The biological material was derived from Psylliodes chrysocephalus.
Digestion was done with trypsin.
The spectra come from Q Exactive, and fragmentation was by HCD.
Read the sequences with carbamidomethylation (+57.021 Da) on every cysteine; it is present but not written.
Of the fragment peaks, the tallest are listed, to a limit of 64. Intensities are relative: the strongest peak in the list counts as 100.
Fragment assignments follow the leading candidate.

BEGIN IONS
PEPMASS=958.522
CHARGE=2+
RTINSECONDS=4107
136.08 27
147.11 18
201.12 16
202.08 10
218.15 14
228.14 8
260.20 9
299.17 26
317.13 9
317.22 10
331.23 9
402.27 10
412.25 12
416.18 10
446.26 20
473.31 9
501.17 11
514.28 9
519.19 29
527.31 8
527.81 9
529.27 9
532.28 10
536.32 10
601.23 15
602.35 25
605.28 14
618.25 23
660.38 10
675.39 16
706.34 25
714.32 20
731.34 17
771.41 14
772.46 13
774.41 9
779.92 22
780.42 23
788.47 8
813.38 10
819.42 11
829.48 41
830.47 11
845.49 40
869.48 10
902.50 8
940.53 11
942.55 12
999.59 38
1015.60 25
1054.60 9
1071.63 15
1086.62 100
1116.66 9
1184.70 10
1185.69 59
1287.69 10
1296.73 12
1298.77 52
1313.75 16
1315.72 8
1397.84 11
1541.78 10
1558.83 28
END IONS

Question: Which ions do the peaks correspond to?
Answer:
m/z 147.11: y1 +K
m/z 218.15: y2 +A
m/z 317.22: y3 +V
m/z 446.26: y4 +E
m/z 602.35: y6 +GV
m/z 772.46: y8 +GL
m/z 829.48: y9 +G
m/z 942.55: y10 +L
m/z 999.59: y11 +G
m/z 1086.62: y12 +S
m/z 1185.69: y13 +V
m/z 1298.77: y14 +L
m/z 1397.84: y15 +V
m/z 519.19: b5
m/z 618.25: b6 +V
m/z 731.34: b7 +L
m/z 201.12: y2-NH3
m/z 527.31: y5-H2O
m/z 501.17: b5-H2O
m/z 601.23: b6-NH3
m/z 714.32: b7-NH3
m/z 813.38: b8-NH3
m/z 202.08: int NS
m/z 228.14: int GLG
m/z 416.18: int NSDV

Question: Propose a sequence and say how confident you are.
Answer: MANSDVLVSGLGGLGVEVAK
ID confidence: strong

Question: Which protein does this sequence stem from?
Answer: E1 ubiquitin-activating enzyme (PSYICH_LOCUS677, A0A9P0CED6), residues 63 to 82.

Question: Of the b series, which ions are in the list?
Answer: b5, b6 and b7.

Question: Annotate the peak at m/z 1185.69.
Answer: That's y13 at m/z 1185.69, in other words the last 13 residues (VSGLGGLGVEVAK), charge 1+.

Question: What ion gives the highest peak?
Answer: It is y12 at m/z 1086.62: the last 12 residues (SGLGGLGVEVAK), charge 1+.